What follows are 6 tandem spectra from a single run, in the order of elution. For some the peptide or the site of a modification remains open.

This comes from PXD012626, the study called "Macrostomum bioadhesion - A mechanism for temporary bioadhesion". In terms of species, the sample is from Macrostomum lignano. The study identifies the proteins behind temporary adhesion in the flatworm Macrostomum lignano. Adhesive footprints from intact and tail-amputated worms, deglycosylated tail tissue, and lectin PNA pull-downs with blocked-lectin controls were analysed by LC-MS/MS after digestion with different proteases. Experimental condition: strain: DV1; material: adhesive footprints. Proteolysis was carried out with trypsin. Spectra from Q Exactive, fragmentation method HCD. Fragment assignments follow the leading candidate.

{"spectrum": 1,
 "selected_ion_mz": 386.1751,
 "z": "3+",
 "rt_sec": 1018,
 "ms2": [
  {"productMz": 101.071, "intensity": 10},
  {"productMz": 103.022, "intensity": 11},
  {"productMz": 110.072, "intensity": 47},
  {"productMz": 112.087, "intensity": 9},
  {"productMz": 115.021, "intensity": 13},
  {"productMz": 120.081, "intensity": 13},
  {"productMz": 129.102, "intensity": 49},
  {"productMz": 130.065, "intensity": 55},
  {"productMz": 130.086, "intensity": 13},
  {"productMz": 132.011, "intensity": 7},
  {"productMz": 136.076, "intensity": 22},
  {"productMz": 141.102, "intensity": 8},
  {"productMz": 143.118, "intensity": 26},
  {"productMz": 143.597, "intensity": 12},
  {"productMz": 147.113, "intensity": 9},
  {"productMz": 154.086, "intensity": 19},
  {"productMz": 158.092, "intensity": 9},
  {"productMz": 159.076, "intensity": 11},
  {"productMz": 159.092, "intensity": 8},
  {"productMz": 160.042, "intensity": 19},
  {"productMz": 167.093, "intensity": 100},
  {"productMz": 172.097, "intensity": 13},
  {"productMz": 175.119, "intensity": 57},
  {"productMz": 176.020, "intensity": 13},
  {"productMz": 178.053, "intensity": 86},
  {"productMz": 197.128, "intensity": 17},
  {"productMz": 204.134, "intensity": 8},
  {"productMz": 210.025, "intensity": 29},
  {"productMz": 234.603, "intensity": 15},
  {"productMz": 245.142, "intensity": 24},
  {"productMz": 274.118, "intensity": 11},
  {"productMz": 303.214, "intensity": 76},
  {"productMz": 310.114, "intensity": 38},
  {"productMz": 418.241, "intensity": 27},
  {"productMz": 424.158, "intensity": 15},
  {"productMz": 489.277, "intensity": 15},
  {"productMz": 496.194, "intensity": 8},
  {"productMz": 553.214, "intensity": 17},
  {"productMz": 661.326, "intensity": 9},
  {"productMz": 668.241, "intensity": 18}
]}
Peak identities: 175.119 (y1) | 303.214 (y2) | 418.241 (y3) | 489.277 (y4) | 245.142 (y4++) | 661.326 (y6) | 310.114 (b2) | 496.194 (b3) | 553.214 (b4) | 668.241 (b5) | 158.092 (y1-NH3) | 143.597 (y2-NH3++) | 167.093 (a1) | 110.072 (H immonium) | 112.087 (R-NH3 immonium) | 159.092 (W immonium)
Peptide call: H[+57.0215]DWGDADKR, 0.45; else [+57.0215]-HDWGDADKR, 0.20; else HD[+57.0215]WGDADKR, 0.05
Precursor neutral mass: 1155.503 Da

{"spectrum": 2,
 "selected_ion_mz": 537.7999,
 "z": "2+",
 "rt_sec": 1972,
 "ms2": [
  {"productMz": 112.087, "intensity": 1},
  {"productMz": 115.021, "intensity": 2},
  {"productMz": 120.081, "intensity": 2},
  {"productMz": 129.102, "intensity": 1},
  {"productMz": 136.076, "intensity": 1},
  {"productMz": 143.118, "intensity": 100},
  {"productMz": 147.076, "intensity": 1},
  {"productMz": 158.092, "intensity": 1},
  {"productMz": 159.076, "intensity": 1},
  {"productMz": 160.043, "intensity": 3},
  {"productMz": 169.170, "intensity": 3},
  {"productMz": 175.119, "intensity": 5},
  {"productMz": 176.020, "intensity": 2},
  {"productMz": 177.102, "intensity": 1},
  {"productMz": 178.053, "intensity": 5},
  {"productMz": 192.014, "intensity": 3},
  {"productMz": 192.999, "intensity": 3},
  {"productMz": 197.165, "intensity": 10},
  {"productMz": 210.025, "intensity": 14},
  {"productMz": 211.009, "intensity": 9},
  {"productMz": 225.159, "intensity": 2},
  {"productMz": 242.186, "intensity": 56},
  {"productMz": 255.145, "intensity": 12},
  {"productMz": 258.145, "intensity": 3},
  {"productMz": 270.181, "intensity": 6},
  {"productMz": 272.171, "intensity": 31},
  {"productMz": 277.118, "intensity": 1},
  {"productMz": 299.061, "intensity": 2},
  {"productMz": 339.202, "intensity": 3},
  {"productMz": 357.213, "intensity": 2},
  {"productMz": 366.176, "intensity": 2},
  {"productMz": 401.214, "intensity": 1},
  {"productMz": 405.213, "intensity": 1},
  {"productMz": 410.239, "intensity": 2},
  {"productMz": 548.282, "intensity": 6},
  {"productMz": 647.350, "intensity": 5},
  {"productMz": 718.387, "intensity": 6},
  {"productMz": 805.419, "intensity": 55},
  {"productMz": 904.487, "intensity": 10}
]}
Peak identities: 175.119 (y1) | 272.171 (y2) | 401.214 (y3) | 548.282 (y4) | 647.350 (y5) | 718.387 (y6) | 805.419 (y7) | 904.487 (y8) | 270.181 (b2) | 357.213 (b3) | 158.092 (y1-NH3) | 255.145 (y2-NH3) | 339.202 (b3-H2O) | 410.239 (b4-H2O) | 143.118 (a1) | 242.186 (a2) | 159.076 (SA internal) | 258.145 (VSA internal) | 277.118 (FE internal) | 405.213 (SAVF internal) | 112.087 (R-NH3 immonium) | 120.081 (F immonium)
Peptide call: [+57.0215]-LVSAVFEPR, 0.85
Monoisotopic mass: 1073.5869 Da; Cleavages seen: 8 of 8; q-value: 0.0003; Precursor neutral mass: 1073.585 Da

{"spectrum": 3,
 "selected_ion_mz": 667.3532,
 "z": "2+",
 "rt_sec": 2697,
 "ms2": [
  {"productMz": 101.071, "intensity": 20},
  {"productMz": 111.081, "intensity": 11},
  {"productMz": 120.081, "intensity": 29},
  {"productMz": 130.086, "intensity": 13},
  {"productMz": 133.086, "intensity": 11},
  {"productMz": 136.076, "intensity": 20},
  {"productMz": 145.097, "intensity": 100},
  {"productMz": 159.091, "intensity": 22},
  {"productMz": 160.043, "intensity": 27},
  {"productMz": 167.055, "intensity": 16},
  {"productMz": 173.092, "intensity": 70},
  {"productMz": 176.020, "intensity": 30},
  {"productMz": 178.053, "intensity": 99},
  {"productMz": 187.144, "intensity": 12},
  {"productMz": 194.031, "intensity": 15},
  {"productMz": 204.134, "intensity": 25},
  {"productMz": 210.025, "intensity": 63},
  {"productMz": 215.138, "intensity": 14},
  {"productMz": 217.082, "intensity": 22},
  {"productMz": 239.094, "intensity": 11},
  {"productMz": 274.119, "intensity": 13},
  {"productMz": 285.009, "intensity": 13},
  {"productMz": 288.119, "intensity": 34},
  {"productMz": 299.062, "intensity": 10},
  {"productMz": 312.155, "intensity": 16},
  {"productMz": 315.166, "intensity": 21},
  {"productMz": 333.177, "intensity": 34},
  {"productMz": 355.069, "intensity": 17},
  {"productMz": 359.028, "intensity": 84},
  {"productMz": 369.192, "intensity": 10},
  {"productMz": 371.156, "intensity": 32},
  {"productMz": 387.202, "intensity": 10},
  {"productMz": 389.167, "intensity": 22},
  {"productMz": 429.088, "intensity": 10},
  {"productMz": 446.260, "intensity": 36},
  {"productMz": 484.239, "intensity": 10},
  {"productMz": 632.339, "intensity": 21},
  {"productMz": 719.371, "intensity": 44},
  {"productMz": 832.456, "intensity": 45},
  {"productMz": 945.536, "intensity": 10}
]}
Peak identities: 333.177 (y2) | 446.260 (y3) | 632.339 (y4) | 719.371 (y5) | 832.456 (y6) | 945.536 (y7) | 173.092 (b2) | 288.119 (b3) | 389.167 (b4) | 130.086 (y1-NH3) | 315.166 (y2-H2O) | 371.156 (b4-H2O) | 484.239 (b5-H2O) | 145.097 (a2) | 187.144 (TI-CO internal) | 215.138 (TI internal) | 217.082 (DT internal) | 274.119 (SW internal) | 369.192 (ISW-H2O internal) | 387.202 (ISW internal) | 159.091 (W immonium)
Peptide call: TADTIISWLE[+57.0215]K, 0.45; else TADTIISWLEK[+57.0215], 0.30
Precursor neutral mass: 1332.692 Da

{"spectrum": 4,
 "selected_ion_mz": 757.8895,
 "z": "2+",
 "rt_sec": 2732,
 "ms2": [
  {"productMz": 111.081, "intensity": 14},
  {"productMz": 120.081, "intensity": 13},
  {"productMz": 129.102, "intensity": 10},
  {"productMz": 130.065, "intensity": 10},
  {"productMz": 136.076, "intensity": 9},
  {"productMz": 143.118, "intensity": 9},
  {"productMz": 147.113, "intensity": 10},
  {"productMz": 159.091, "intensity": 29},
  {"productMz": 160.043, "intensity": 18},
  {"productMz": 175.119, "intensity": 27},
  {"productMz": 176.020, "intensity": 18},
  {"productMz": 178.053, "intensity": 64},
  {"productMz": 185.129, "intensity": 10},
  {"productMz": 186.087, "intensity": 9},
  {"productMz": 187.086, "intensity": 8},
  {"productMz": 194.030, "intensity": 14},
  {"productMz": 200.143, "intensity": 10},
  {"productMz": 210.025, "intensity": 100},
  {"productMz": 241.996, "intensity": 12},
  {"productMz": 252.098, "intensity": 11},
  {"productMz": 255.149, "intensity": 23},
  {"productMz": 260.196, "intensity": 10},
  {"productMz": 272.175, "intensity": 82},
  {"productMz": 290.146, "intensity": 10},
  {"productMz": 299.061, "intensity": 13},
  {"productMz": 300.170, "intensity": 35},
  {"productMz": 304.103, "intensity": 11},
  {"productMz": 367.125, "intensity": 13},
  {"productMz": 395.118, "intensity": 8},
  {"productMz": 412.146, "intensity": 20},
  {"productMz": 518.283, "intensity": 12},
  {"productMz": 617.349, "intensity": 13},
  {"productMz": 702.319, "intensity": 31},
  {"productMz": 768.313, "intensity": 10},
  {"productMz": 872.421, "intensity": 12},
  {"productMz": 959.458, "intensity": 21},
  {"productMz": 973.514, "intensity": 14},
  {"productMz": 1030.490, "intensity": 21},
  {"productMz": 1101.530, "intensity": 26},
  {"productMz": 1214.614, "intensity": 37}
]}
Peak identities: 175.119 (y1) | 290.146 (y2) | 702.319 (y5) | 872.421 (y7) | 959.458 (y8) | 1030.490 (y9) | 1101.530 (y10) | 1214.614 (y11) | 300.170 (b2) | 272.175 (a2) | 159.091 (W immonium)
Peptide call: WILAASGLPWEDR picked at isotope +1, 0.90
Monoisotopic mass: 1512.7725 Da; Cleavages seen: 8 of 12; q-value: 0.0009; Precursor neutral mass: 1513.764 Da (M+1 peak)

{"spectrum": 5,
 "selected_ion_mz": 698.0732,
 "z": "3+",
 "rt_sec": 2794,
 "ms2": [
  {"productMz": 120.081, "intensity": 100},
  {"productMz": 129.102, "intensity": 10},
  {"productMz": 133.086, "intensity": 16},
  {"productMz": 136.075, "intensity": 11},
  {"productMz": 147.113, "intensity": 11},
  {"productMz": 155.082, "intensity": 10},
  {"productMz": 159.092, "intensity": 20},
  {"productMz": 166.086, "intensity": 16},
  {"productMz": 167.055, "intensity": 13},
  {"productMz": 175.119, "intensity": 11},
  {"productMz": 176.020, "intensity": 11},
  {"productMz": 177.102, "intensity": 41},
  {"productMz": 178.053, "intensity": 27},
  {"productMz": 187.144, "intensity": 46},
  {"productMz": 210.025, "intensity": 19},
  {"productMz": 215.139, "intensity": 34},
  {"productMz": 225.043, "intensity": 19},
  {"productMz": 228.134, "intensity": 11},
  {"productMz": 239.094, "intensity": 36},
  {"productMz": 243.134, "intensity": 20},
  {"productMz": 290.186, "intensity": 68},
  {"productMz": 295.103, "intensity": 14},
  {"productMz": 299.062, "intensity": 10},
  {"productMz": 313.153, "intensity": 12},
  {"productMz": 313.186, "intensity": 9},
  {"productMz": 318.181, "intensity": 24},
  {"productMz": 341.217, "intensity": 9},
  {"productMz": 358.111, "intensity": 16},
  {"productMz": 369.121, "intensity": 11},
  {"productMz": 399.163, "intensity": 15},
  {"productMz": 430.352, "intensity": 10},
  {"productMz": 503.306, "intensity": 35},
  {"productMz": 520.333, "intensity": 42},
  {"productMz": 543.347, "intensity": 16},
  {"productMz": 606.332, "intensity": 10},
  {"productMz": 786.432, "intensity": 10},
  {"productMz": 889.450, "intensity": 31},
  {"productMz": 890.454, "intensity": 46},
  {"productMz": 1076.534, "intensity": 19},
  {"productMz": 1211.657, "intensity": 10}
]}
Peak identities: 147.113 (y1) | 543.347 (y5) | 786.432 (y7) | 1211.657 (y12) | 606.332 (y12++) | 243.134 (b2) | 129.102 (y1-H2O) | 215.139 (a2)
Peptide call: ELIVQLALPGTGIDQPVSLK picked at isotope +1, 0.65
Precursor neutral mass: 2091.198 Da (M+1 peak)

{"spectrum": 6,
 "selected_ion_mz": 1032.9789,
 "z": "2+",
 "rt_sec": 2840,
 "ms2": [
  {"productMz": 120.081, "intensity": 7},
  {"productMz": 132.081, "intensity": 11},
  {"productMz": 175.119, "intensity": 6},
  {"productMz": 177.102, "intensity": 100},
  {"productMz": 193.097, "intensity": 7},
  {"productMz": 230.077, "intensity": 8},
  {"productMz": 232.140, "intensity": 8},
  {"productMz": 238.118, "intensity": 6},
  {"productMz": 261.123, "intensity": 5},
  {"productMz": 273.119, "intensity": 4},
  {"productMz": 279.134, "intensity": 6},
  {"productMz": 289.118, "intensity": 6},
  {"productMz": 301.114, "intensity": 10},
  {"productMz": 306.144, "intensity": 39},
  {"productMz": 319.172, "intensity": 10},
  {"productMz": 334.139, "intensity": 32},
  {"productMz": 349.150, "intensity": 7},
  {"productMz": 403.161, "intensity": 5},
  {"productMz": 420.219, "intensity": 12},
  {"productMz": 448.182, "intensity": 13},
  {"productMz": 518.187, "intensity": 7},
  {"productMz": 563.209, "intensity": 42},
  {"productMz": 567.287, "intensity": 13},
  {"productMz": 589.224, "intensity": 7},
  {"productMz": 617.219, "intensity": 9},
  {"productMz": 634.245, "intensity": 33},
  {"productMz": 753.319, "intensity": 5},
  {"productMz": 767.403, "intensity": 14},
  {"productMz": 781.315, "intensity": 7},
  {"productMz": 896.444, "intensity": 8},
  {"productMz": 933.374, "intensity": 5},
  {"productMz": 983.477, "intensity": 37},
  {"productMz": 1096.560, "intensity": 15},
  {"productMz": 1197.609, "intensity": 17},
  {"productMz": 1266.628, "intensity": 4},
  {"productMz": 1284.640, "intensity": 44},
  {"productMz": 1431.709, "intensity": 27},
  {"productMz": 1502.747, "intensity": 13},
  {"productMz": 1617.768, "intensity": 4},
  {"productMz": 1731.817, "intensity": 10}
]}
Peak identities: 175.119 (y1) | 232.140 (y2) | 319.172 (y3) | 420.219 (y4) | 567.287 (y5) | 767.403 (y7) | 896.444 (y8) | 983.477 (y9) | 1096.560 (y10) | 1197.609 (y11) | 1284.640 (y12) | 1431.709 (y13) | 1502.747 (y14) | 1617.768 (y15) | 1731.817 (y16) | 334.139 (b2) | 448.182 (b3) | 563.209 (b4) | 634.245 (b5) | 781.315 (b6) | 1266.628 (y12-H2O) | 617.219 (b5-NH3) | 177.102 (a1) | 306.144 (a2) | 753.319 (a6) | 230.077 (ND internal) | 301.114 (NDA internal) | 120.081 (F immonium)
Peptide call: [+57.0215]-FENDAFSTISESLFTSGR, 0.70
Precursor neutral mass: 2063.943 Da